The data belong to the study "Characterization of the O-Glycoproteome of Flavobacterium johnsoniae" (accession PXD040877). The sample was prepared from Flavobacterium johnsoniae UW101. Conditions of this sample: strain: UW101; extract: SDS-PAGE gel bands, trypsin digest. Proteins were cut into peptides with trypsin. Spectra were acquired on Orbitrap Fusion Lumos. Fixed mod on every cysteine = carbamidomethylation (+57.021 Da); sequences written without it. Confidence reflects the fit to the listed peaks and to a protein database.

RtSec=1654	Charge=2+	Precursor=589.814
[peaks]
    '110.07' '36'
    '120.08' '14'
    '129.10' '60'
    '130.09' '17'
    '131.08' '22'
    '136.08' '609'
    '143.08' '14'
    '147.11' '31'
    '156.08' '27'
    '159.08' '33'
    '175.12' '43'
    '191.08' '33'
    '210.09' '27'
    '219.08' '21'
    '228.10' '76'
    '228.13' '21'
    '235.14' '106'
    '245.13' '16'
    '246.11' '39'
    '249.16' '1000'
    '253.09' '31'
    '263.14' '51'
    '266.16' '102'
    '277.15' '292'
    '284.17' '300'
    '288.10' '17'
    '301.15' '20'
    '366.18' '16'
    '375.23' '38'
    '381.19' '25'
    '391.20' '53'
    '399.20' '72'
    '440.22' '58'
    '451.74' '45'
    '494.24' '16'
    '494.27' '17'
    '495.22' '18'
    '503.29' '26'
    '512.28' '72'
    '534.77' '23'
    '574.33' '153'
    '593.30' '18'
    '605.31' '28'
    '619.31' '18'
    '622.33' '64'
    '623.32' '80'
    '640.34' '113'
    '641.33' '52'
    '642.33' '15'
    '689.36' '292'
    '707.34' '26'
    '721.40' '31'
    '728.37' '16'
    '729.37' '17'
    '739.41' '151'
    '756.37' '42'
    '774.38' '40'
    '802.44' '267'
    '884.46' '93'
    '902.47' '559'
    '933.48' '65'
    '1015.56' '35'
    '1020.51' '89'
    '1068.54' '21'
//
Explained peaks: 147.11 (y1), 284.17 (y2), 399.20 (y3), 512.28 (y4), 640.34 (y5), 739.41 (y6), 902.47 (y7), 451.74 (y7^2+), 1015.56 (y8), 277.15 (b2), 440.22 (b3), 129.10 (y1-18), 130.09 (y1-17), 266.16 (y2-18), 381.19 (y3-18), 494.27 (y4-18), 622.33 (y5-18), 623.32 (y5-17), 721.40 (y6-18), 884.46 (y7-18), 249.16 (a2), 228.13 (int(VQ)), 235.14 (int(YV-28)), 253.09 (int(DH)), 263.14 (int(YV)), 366.18 (int(LDH)), 391.20 (int(YVQ)), 494.24 (int(QLDH)), 110.07 (imm. H), 136.08 (imm. Y)
Candidate peptides: {"YIYVQLDHK": 0.99}
Modifications: none | Formula: C56H83N13O15 | Monoisotopic mass: 1177.6132 Da | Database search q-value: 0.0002 | From protein: Uncharacterized protein (Fjoh_0601, A5FMD1) | Protein's organism: Flavobacterium johnsoniae
Probably co-isolated: ASSMLDAQSIR (2+, m/z 589.80): 159.08 (b2), 175.12 (y1), 246.11 (b3), 375.23 (y3), 503.29 (y4), 574.33 (y5), 689.36 (y6), 802.44 (y7), 933.48 (y8), 1020.51 (y9)